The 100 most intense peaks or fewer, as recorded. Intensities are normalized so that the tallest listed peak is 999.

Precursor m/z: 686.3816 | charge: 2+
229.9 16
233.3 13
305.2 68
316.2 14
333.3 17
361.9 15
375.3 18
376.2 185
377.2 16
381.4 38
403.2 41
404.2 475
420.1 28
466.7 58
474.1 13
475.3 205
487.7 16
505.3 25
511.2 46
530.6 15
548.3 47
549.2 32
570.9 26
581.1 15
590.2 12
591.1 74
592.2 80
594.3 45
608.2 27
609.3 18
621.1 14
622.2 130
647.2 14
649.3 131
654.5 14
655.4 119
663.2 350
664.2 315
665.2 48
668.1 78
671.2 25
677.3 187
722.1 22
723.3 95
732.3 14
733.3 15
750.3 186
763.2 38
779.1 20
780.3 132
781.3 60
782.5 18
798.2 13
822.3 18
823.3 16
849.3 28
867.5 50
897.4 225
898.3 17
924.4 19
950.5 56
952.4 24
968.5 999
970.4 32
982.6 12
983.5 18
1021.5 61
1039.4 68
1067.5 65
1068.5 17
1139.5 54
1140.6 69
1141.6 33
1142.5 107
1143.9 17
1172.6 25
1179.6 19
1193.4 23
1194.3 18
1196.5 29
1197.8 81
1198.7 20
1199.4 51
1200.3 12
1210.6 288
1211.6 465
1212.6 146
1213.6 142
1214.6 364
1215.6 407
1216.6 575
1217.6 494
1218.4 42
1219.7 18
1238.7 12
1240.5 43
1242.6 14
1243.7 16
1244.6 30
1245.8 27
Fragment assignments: 376.2 a1; 404.2 y4 or b1; 475.3 b2; 505.3 y5; 592.2 y6; 594.3 a3; 622.2 b3; 649.3 y7; 677.3 p-H2O²⁺; 723.3 b4; 750.3 y8; 780.3 b5; 781.3 b5 isotope; 849.3 b6-H2O; 867.5 b6; 897.4 y9; 898.3 y9 isotope; 968.5 y10 or b7; 1021.5 b8-H2O; 1039.4 b8; 1140.6 b9; 1141.6 b9 isotope; 1197.8 b10; 1198.7 b10 isotope
Proposed peptide: [iTRAQ8plex]-VAFTGSTATGR
Confidence in the match: 0.99
Modifications: an iTRAQ 8-plex tag on the N-terminus
Formula: C52[13C]7H98N17[15N]O19
Calculated mass: 1370.7461 Da
Error: +1.9 ppm
Explained intensity: 39%
Backbone bonds with an ion: 8 of 10
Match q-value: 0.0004
Organism: Saccharomyces cerevisiae
Stretches of unproven order: V1-A2, T7-A8

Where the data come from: Species of origin: Saccharomyces cerevisiae. Digestion: trypsin. Fragmentation by CID. Expect fragment mass errors of up to 0.5 m/z.